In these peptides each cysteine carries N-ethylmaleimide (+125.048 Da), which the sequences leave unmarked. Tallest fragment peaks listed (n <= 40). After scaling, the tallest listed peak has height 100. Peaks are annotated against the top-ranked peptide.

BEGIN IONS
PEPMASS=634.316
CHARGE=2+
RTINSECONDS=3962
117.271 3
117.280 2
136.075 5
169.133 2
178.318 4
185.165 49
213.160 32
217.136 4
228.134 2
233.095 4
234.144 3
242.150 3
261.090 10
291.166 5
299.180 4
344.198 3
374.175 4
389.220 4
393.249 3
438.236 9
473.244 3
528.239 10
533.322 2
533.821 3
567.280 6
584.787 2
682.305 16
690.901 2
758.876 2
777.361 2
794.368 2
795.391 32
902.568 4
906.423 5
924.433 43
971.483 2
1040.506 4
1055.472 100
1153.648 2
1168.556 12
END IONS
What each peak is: 234.14 (y2 +SK), 291.17 (y3 +G), 438.24 (y4 +F), 567.28 (y5 +E), 682.31 (y6 +D), 795.39 (y7 +L), 924.43 (y8 +E), 1055.47 (y9 +M), 528.24 (y9²⁺), 1168.56 (y10 +L), 584.79 (y10²⁺), 213.16 (b2 +VL), 344.20 (b3 +M), 473.24 (b4 +E), 906.42 (y8-H2O), 185.17 (a2), 233.10 (ME-CO internal), 261.09 (ME internal), 374.18 (LME internal)
Assignment: VLMELDEFGSK
Estimated confidence: 99%
Molecular formula: C56H90N12O19S
Calculated monoisotopic mass: 1266.6166 Da
Bond coverage: 9 of 10
Neutral mass: 1266.617 Da

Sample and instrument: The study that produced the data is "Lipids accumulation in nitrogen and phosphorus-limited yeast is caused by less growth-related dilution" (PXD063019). The study covers Yarrowia lipolytica and Rhodotorula toruloides. Conditions of this sample: strain: IFO0880; material: cells; method: label-free data-dependent acquisition, Orbitrap Fusion Lumos. Digestion was done with trypsin. Fragmentation used: HCD.